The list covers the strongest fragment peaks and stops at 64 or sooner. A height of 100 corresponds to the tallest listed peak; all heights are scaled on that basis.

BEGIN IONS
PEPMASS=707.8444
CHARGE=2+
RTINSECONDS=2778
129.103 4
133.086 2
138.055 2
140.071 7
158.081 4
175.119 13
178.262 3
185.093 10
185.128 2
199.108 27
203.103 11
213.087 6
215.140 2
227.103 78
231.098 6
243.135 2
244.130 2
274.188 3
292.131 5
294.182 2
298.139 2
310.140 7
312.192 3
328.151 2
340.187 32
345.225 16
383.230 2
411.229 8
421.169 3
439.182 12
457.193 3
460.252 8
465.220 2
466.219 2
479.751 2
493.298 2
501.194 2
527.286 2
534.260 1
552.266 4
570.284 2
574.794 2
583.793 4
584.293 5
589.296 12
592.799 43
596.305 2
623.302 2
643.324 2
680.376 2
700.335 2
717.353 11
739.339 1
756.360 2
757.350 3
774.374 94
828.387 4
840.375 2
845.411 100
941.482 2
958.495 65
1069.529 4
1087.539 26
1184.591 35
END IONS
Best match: ETPELAGQEDAVR
ID confidence: high, 99%
PTMs: none
Chemical formula: C58H95N17O24
Monoisotopic mass: 1413.6736 Da
Precursor mass error: +0.5 ppm
Bond coverage: 12 of 12
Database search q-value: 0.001
Explained peaks:
y1 175.119
internal LA 185.128
internal TP 199.108
a2 203.103
b2-H2O 213.087
internal EL-CO 215.140
internal PE 227.103
b2 231.098
internal EL 243.135
y2 274.188
b3-H2O 310.140
b3 328.151
internal PEL 340.187
y3 345.225
b4-H2O 439.182
b4 457.193
y4 460.252
y9^2 479.751
b5-H2O 552.266
y11-H2O^2 583.793
y11-H2O^2 13C 584.293
y5 589.296
y11^2 592.799
internal PELAGQ 596.305
b6-H2O 623.302
y12^2 643.324
y6 717.353
y7-H2O 756.360
y7-NH3 757.350
y7 774.374
y8-NH3 828.387
y8 845.411
y9 958.495
y10-H2O 1069.529
y10 1087.539
y11 1184.591

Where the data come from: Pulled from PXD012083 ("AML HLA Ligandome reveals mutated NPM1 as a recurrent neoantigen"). The sample under study is from Homo sapiens. Experimental condition: clinical group: acute myeloid leukemia; extract: HLA-bound peptides (immunoprecipitation). These peptides were analyzed without prior protease digestion. Frag. method: HCD.